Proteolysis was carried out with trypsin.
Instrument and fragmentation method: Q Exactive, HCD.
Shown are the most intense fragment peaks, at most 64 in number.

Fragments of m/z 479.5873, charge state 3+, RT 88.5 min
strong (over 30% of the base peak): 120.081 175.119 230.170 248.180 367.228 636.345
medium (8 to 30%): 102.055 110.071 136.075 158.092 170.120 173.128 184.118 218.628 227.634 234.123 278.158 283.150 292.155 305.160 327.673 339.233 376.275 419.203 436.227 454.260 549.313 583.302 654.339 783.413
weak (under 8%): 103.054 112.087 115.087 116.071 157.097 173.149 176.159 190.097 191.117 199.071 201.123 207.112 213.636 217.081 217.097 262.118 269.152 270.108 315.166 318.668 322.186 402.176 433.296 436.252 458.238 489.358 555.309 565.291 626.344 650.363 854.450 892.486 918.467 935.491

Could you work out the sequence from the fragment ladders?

Since the precursor at m/z 479.5873 has charge 3+, its neutral mass is 1435.740 Da.

In the y series, reading runs from the C-terminus and begins at water plus a proton (19.018):
y1 175.119: +156.101 = R
y2 322.186: +147.067 = F
y3 436.227: +114.041 = N
y4 549.313: +113.086 = L/I
y5 636.345: +87.032 = S
y6 783.413: +147.068 = F
y7 854.450: +71.037 = A
Gap from the last y ion to MH+: 582.30 = an unread stretch

From a start of one proton (1.007), the b ions read from the N-terminal end:
b1 367.228: +366.221 = H with the terminal +229.16
b2 454.260: +87.032 = S
b3 583.302: +129.042 = E
b4 654.339: +71.037 = A

[TMT6plex]-HSEAFSINFR, calculated mass 1435.741 Da, is the peptide that was matched. These steps cannot tell L from I.

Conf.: near certain
Marked peaks:
y1 175.119
y2 322.186
y3 436.227
y4 549.313
y5 636.345
y6 783.413
y7 854.450
b1 367.228
b1^2+ 184.118
b2 454.260
b2^2+ 227.634
b3 583.302
b3^2+ 292.155
b4 654.339
b4^2+ 327.673
y1-NH3 158.092
y2-NH3 305.160
y3-NH3 419.203
b2-H2O 436.252
b2-H2O^2+ 218.628
b3-H2O 565.291
b3-H2O^2+ 283.150
b4-H2O^2+ 318.668
a1 339.233
a3 555.309
a4 626.344
internal SI-CO 173.128
internal SE-H2O 199.071
internal SI 201.123
internal SE 217.081
internal NF-CO 234.123
internal NF 262.118
internal SIN 315.166
Imm-E 102.055
Imm-H 110.071
Imm-R-NH3 112.087
Imm-F 120.081
cleaved tag 230.170